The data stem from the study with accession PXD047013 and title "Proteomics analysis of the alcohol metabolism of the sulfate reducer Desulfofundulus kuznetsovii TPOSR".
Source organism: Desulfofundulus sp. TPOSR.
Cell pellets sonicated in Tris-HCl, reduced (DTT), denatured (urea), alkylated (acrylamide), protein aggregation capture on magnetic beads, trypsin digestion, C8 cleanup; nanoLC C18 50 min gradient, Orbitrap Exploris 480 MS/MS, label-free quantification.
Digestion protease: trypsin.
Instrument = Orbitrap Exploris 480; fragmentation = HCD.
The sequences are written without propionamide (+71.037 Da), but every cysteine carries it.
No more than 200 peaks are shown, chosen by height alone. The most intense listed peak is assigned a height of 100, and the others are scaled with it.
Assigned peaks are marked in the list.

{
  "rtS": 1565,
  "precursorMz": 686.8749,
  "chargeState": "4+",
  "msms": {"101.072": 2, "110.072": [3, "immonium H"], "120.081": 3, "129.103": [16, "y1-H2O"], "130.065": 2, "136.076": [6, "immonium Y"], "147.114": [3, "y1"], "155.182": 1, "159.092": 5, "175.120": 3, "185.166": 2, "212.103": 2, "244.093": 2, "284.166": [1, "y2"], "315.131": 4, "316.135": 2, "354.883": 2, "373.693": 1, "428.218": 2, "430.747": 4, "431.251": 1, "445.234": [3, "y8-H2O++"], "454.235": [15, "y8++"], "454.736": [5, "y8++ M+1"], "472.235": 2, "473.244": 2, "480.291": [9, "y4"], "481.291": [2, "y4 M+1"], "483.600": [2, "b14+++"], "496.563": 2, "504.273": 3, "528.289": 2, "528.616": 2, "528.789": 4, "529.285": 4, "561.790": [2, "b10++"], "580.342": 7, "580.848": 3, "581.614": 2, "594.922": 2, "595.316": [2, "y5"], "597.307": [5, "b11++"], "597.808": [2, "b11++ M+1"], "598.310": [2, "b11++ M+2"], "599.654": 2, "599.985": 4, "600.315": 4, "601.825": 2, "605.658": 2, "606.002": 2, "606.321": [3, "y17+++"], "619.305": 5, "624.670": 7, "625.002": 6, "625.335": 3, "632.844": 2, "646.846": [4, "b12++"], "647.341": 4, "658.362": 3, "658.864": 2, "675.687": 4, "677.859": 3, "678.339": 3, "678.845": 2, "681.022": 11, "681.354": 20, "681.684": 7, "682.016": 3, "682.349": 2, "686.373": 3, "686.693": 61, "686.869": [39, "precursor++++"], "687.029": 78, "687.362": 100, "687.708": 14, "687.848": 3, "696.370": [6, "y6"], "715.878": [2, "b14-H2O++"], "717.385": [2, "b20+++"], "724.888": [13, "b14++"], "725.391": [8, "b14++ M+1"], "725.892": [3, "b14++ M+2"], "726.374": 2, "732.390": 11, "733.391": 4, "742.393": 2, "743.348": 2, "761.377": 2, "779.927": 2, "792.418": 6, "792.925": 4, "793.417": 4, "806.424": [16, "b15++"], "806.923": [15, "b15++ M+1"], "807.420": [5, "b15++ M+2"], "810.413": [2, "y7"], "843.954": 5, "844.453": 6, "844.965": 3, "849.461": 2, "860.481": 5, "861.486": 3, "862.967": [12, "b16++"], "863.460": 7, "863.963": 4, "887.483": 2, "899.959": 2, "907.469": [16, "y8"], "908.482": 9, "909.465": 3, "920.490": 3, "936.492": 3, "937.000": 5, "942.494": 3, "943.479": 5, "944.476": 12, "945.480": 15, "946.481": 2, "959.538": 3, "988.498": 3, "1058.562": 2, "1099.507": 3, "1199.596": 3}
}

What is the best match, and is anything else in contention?
KLVSYHEAGHAVVGYLLPNTDPVHK [confident, 99%]

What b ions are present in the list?
b10, b11, b12, b14, b15, b16 and b20.